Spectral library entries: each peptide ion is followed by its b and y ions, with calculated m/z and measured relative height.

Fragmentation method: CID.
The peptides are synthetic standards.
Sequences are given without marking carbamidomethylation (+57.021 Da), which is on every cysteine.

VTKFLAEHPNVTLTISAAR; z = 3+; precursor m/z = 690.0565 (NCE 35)
1450.805 / 1 [b13],
1408.754 / 1 [y13],
1337.721 / 1 [b12],
1279.712 / 1 [y12],
1236.674 / 1 [b11],
1142.653 / 11 [y11],
1137.605 / 1 [b10],
1045.600 / 3 [y10],
1023.562 / 1 [b9],
985.047 / 3 [y18^2],
947.525 / 1 [b18^2],
934.523 / 38 [y17^2],
931.557 / 9 [y9],
926.509 / 28 [b8],
912.007 / 3 [b17^2],
876.488 / 3 [b16^2],
870.476 / 100 [y16^2],
832.489 / 23 [y8],
796.941 / 48 [y15^2],
789.451 / 5 [b7],
776.430 / 6 [b14^2],
740.399 / 26 [y14^2],
731.441 / 15 [y7],
725.906 / 12 [b13^2],
704.881 / 4 [y13^2],
669.364 / 9 [b12^2],
660.408 / 14 [b6],
640.359 / 12 [y12^2],
618.840 / 30 [b11^2],
618.357 / 30 [y6],
589.371 / 8 [b5],
571.830 / 26 [y11^2],
569.306 / 11 [b10^2],
523.304 / 1 [y10^2],
517.309 / 12 [y5],
512.285 / 2 [b9^2],
476.287 / 10 [b4],
466.282 / 2 [y9^2],
416.748 / 1 [y8^2],
404.225 / 12 [y4],
395.229 / 1 [b7^2],
366.224 / 1 [y7^2],
329.218 / 4 [b3],
317.193 / 2 [y3],
309.682 / 1 [y6^2],
295.189 / 1 [b5^2],
259.158 / 1 [y5^2],
246.156 / 1 [y2],
201.123 / 2 [b2]

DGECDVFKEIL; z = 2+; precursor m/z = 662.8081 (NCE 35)
1193.514 / 12 [b10],
1152.561 / 1 [y9],
1080.430 / 67 [b9],
1023.518 / 3 [y8],
951.388 / 8 [b8],
863.487 / 5 [y7],
823.293 / 19 [b7],
748.460 / 4 [y6],
676.224 / 9 [b6],
649.392 / 13 [y5],
605.295 / 5 [y10^2],
597.261 / 100 [b10^2],
577.156 / 5 [b5],
540.719 / 79 [b9^2],
512.263 / 1 [y8^2],
502.324 / 12 [y4],
476.197 / 3 [b8^2],
462.129 / 3 [b4],
432.247 / 1 [y7^2],
374.229 / 2 [y3],
325.200 / 1 [y5^2],
302.098 / 2 [b3],
245.186 / 6 [y2]

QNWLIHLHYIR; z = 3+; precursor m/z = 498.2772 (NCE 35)
1205.621 / 1 [b9],
1064.636 / 1 [y8],
1042.558 / 1 [b8],
951.552 / 1 [y7],
905.499 / 1 [b7],
838.468 / 2 [y6],
792.415 / 1 [b6],
701.409 / 14 [y5],
682.883 / 3 [y10^2],
659.856 / 1 [b10^2],
655.356 / 1 [b5],
625.861 / 54 [y9^2],
603.314 / 1 [b9^2],
588.325 / 32 [y4],
542.272 / 1 [b4],
532.822 / 35 [y8^2],
476.280 / 100 [y7^2],
453.253 / 2 [b7^2],
451.266 / 17 [y3],
429.188 / 2 [b3],
419.738 / 74 [y6^2],
351.208 / 19 [y5^2],
294.666 / 12 [y4^2],
288.203 / 3 [y2],
243.109 / 3 [b2],
226.137 / 4 [y3^2],
175.119 / 2 [y1]

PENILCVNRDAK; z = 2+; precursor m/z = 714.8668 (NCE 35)
1331.674 / 1 [y11],
1282.621 / 22 [b11],
1211.584 / 100 [b10],
1202.631 / 13 [y10],
1096.557 / 9 [b9],
1088.588 / 10 [y9],
975.504 / 62 [y8],
940.456 / 4 [b8],
862.420 / 70 [y7],
826.413 / 3 [b7],
727.344 / 5 [b6],
702.389 / 18 [y6],
666.340 / 13 [y11^2],
641.814 / 10 [b11^2],
606.296 / 24 [b10^2],
603.321 / 31 [y5],
601.819 / 67 [y10^2],
567.314 / 13 [b5],
548.782 / 3 [b9^2],
544.798 / 2 [y9^2],
489.278 / 8 [y4],
488.256 / 3 [y8^2],
454.230 / 25 [b4],
341.146 / 33 [b3],
333.177 / 5 [y3],
227.103 / 12 [b2],
218.150 / 21 [y2]

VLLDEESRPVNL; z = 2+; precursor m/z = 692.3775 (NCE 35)
1284.679 / 1 [y11],
1252.653 / 1 [b11],
1171.595 / 19 [y10],
1138.610 / 22 [b10],
1058.511 / 21 [y9],
1039.542 / 1 [b9],
943.484 / 42 [y8],
942.489 / 100 [b8],
814.442 / 16 [y7],
786.388 / 5 [b7],
699.356 / 2 [b6],
685.399 / 14 [y6],
642.843 / 2 [y11^2],
626.830 / 28 [b11^2],
598.367 / 16 [y5],
586.301 / 23 [y10^2],
570.313 / 10 [b5],
569.809 / 3 [b10^2],
529.759 / 1 [y9^2],
520.275 / 1 [b9^2],
472.246 / 1 [y8^2],
471.748 / 2 [b8^2],
442.266 / 63 [y4],
441.271 / 5 [b4],
345.213 / 1 [y3],
343.203 / 1 [y6^2],
326.244 / 4 [b3],
246.145 / 11 [y2],
213.160 / 6 [b2]

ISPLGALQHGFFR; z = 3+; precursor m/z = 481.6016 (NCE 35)
1145.621 / 1 [y10],
1032.537 / 1 [y9],
904.479 / 1 [y7],
791.395 / 1 [y6],
780.461 / 1 [b8],
665.357 / 9 [y12^2],
663.336 / 1 [y5],
652.403 / 1 [b7],
621.841 / 100 [y11^2],
573.314 / 3 [y10^2],
561.309 / 1 [b11^2],
539.319 / 1 [b6],
526.277 / 1 [y4],
516.772 / 7 [y9^2],
488.262 / 1 [y8^2],
468.282 / 1 [b5],
459.264 / 1 [b9^2],
452.743 / 1 [y7^2],
411.260 / 1 [b4],
396.201 / 1 [y6^2],
332.172 / 1 [y5^2],
322.187 / 1 [y2],
298.176 / 1 [b3],
235.132 / 1 [y3^2],
201.123 / 9 [b2],
175.119 / 1 [y1]

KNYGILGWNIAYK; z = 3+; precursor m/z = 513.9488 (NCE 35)
1159.626 / 1 [b10],
1046.542 / 1 [b9],
964.525 / 3 [y8],
932.499 / 1 [b8],
851.441 / 58 [y7],
794.420 / 40 [y6],
746.420 / 13 [b7],
706.372 / 14 [y12^2],
697.367 / 43 [b12^2],
689.398 / 57 [b6],
649.351 / 22 [y11^2],
615.835 / 36 [b11^2],
608.340 / 40 [y5],
580.317 / 11 [b10^2],
576.314 / 100 [b5],
567.819 / 7 [y10^2],
539.308 / 12 [y9^2],
523.775 / 8 [b9^2],
494.297 / 51 [y4],
482.766 / 83 [y8^2],
466.753 / 37 [b8^2],
463.230 / 29 [b4],
426.224 / 75 [y7^2],
406.208 / 10 [b3],
397.713 / 30 [y6^2],
381.213 / 28 [y3],
373.713 / 31 [b7^2],
345.203 / 34 [b6^2],
310.176 / 45 [y2],
304.674 / 6 [y5^2],
288.661 / 17 [b5^2],
243.145 / 22 [b2],
232.119 / 4 [b4^2],
203.608 / 2 [b3^2],
191.110 / 5 [y3^2],
147.113 / 8 [y1]

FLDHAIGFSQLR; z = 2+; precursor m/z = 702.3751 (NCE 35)
1256.675 / 1 [y11],
1229.631 / 13 [b11],
1143.591 / 11 [y10],
1116.547 / 7 [b10],
1028.564 / 14 [y9],
988.489 / 5 [b9],
901.457 / 14 [b8],
891.505 / 84 [y8],
820.468 / 100 [y7],
754.388 / 11 [b7],
707.383 / 63 [y6],
697.367 / 4 [b6],
650.362 / 20 [y5],
628.841 / 19 [y11^2],
615.319 / 3 [b11^2],
584.283 / 63 [b5],
572.299 / 30 [y10^2],
514.785 / 48 [y9^2],
513.246 / 29 [b4],
503.294 / 16 [y4],
451.232 / 2 [b8^2],
446.256 / 1 [y8^2],
416.262 / 6 [y3],
410.737 / 1 [y7^2],
376.187 / 3 [b3],
354.195 / 1 [y6^2],
349.187 / 1 [b6^2],
288.203 / 8 [y2],
261.160 / 2 [b2]

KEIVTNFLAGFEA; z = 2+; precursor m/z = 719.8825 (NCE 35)
1349.710 / 1 [b12],
1310.663 / 1 [y12],
1220.667 / 54 [b11],
1181.620 / 3 [y11],
1073.599 / 25 [b10],
1068.536 / 10 [y10],
1016.578 / 49 [b9],
969.468 / 25 [y9],
945.540 / 45 [b8],
868.420 / 9 [y8],
832.456 / 21 [b7],
754.377 / 8 [y7],
685.388 / 12 [b6],
675.359 / 100 [b12^2],
610.837 / 24 [b11^2],
607.309 / 17 [y6],
571.345 / 13 [b5],
537.303 / 5 [b10^2],
508.792 / 3 [b9^2],
494.225 / 16 [y5],
473.274 / 4 [b8^2],
470.297 / 25 [b4],
423.187 / 8 [y4],
371.229 / 7 [b3],
366.166 / 4 [y3],
343.198 / 2 [b6^2],
258.145 / 3 [b2],
219.098 / 3 [y2]

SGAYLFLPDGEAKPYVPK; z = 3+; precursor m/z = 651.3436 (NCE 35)
1200.626 / 1 [y11],
1103.573 / 1 [y10],
988.546 / 1 [y9],
964.477 / 1 [b9],
931.525 / 1 [y8],
904.485 / 4 [y16^2],
903.459 / 3 [b17^2],
868.967 / 23 [y15^2],
849.451 / 1 [b8],
805.398 / 1 [b15^2],
802.482 / 2 [y7],
787.435 / 25 [y14^2],
752.398 / 7 [b7],
731.445 / 100 [y6],
730.893 / 100 [y13^2],
675.340 / 1 [b13^2],
657.359 / 3 [y12^2],
639.314 / 15 [b6],
603.350 / 7 [y5],
600.817 / 29 [y11^2],
552.290 / 4 [y10^2],
506.297 / 2 [y4],
494.777 / 3 [y9^2],
492.245 / 16 [b5],
466.266 / 1 [y8^2],
401.745 / 1 [y7^2],
379.161 / 6 [b4],
366.226 / 1 [y6^2],
343.234 / 1 [y3],
302.179 / 1 [y5^2],
244.166 / 1 [y2],
216.098 / 2 [b3]

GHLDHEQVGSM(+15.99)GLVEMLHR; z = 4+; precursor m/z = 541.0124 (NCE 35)
1264.537 / 1 [b12],
1052.507 / 1 [y18^2],
973.449 / 1 [b9],
954.519 / 4 [y8],
927.435 / 1 [y16^2],
925.432 / 5 [b17^2],
916.427 / 9 [b8],
897.497 / 5 [y7],
868.890 / 8 [b16^2],
817.359 / 5 [b7],
803.370 / 23 [b15^2],
801.392 / 7 [y14^2],
784.413 / 44 [y6],
738.849 / 22 [b14^2],
736.871 / 9 [y13^2],
689.314 / 100 [b13^2],
689.300 / 100 [b6],
685.345 / 69 [y5],
672.842 / 32 [y12^2],
656.321 / 65 [y17^3],
632.772 / 85 [b12^2],
623.308 / 79 [y11^2],
618.626 / 30 [y16^3],
617.291 / 7 [b17^3],
604.262 / 15 [b11^2],
580.284 / 15 [y15^3],
579.596 / 12 [b16^3],
560.258 / 22 [b5],
556.302 / 31 [y4],
551.281 / 8 [y9^2],
535.916 / 6 [b15^3],
534.597 / 21 [y14^3],
530.744 / 22 [b10^2],
492.902 / 30 [b14^3],
491.583 / 16 [y13^3],
487.228 / 20 [b9^2],
459.879 / 12 [b13^3],
458.717 / 22 [b8^2],
449.252 / 16 [y7^2],
448.897 / 16 [y12^3],
425.262 / 28 [y3],
423.199 / 15 [b4],
422.184 / 11 [b12^3],
409.183 / 39 [b7^2],
403.177 / 9 [b11^3],
392.710 / 24 [y6^2],
354.165 / 6 [b10^3],
345.154 / 13 [b6^2],
343.176 / 11 [y5^2],
325.154 / 4 [b9^3],
318.845 / 2 [y8^3],
312.178 / 19 [y2],
308.172 / 7 [b3],
306.147 / 3 [b8^3],
299.837 / 6 [y7^3],
278.655 / 5 [y4^2],
273.124 / 4 [b7^3],
262.143 / 7 [y6^3],
230.438 / 2 [b6^3],
229.120 / 13 [y5^3],
213.135 / 7 [y3^2],
212.103 / 4 [b4^2],
195.088 / 14 [b2],
187.424 / 9 [b5^3],
186.106 / 3 [y4^3],
175.119 / 14 [y1],
156.593 / 1 [y2^2],
154.589 / 1 [b3^2]

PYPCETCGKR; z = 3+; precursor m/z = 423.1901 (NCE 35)
1007.440 / 1 [y8],
965.349 / 1 [b8],
910.387 / 2 [y7],
908.328 / 1 [b7],
750.356 / 8 [y6],
748.297 / 1 [b6],
647.249 / 8 [b5],
621.314 / 7 [y5],
585.755 / 59 [y9^2],
547.226 / 2 [b9^2],
520.266 / 9 [y4],
518.207 / 2 [b4],
455.697 / 15 [y7^2],
360.235 / 10 [y3],
358.176 / 2 [b3],
311.160 / 29 [y5^2],
303.214 / 1 [y2],
261.123 / 100 [b2],
260.637 / 3 [y4^2],
180.621 / 1 [y3^2],
175.119 / 7 [y1],
152.111 / 1 [y2^2]